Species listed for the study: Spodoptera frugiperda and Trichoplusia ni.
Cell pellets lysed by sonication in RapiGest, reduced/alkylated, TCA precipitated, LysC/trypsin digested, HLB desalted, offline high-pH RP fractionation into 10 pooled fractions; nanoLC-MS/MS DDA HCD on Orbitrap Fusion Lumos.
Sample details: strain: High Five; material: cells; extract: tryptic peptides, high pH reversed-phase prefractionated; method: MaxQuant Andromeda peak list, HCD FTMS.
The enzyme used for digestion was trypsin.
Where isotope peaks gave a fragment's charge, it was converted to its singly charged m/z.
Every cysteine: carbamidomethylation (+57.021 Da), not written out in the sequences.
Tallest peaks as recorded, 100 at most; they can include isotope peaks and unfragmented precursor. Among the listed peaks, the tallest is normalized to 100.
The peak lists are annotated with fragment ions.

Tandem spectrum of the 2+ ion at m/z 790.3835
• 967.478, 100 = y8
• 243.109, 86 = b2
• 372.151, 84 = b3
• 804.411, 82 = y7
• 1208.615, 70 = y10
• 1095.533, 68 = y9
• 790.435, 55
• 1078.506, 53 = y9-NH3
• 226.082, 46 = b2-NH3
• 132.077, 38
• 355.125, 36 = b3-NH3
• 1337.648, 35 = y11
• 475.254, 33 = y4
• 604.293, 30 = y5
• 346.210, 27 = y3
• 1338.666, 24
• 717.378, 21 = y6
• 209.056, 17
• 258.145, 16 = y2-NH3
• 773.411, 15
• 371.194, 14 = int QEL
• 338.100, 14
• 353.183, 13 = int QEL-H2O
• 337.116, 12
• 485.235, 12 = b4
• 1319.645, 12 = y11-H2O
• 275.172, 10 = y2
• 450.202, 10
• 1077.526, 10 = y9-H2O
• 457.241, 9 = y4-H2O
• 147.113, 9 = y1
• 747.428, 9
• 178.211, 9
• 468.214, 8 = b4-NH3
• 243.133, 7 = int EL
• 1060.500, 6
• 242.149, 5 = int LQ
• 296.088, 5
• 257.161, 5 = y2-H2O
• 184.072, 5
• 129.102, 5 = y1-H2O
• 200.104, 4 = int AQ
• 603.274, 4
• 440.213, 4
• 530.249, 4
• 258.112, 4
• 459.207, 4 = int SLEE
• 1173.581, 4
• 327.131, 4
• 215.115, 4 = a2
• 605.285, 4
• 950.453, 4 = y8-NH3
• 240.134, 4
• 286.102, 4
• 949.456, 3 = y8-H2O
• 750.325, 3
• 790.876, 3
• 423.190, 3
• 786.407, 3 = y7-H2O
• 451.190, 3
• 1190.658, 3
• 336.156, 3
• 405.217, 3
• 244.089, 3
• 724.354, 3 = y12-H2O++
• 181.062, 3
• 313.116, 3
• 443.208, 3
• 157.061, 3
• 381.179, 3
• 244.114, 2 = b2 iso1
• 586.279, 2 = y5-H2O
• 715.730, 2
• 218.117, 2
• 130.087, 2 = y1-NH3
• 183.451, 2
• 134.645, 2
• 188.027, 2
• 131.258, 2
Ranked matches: {"NQELQYSLEEAQK": 0.99}
Mods: none | Formula: C67H106N18O26 | Monoisotopic mass: 1578.7526 Da | Matched intensity: 76% | Protein's organism: Trichoplusia ni | Precursor neutral mass: 1578.752 Da